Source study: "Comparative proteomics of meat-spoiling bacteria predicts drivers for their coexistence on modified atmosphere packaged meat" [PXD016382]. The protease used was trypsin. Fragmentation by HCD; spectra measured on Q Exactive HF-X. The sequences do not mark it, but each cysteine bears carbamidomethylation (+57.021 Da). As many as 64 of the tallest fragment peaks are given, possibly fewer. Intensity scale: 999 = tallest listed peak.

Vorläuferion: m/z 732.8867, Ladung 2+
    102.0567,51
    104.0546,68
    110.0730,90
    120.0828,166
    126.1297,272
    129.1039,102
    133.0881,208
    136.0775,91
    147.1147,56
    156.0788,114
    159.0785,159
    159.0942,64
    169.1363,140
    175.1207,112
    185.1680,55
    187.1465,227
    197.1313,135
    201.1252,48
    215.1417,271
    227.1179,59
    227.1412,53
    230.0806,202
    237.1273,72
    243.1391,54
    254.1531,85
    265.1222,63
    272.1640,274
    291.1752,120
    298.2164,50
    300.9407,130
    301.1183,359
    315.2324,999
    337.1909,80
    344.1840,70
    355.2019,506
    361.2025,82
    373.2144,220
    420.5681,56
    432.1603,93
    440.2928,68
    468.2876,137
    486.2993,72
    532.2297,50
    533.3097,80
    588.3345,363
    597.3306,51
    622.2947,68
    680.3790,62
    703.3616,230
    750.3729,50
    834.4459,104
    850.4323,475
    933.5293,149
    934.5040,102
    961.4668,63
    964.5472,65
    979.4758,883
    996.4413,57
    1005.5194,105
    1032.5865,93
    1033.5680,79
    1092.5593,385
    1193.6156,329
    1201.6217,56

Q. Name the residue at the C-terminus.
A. Arginine, i.e. R.

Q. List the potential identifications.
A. TGLTIEFDGGIWR
Confidence in the match: 99%
Competing matches: none in contention

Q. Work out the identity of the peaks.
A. 102.0567 is immonium E, 120.0828 is immonium F, 159.0785 is b2, 159.0942 is immonium W, 175.1207 is y1, 187.1465 is int(LT-28), 197.1313 is int(LT-18), 215.1417 is int(LT), 230.0806 is int(DGG), 243.1391 is int(IE), 254.1531 is b3-18, 272.1640 is b3, 344.1840 is int(TIE), 355.2019 is b4-18, 361.2025 is y2, 373.2144 is b4, 468.2876 is b5-18, 486.2993 is b5, 588.3345 is y5, 597.3306 is b6-18, 703.3616 is y6, 850.4323 is y7, 961.4668 is y8-18, 979.4758 is y8, 1092.5593 is y9, 1193.6156 is y10

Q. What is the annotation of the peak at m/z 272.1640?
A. m/z 272.1640 is identified as b3, representing the first 3 residues (TGL), charge 1+.

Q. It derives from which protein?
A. Elongation factor P (efp, A0A2R8A278, Carnobacterium divergens), residues 9 to 21 (shared; other genes: 1).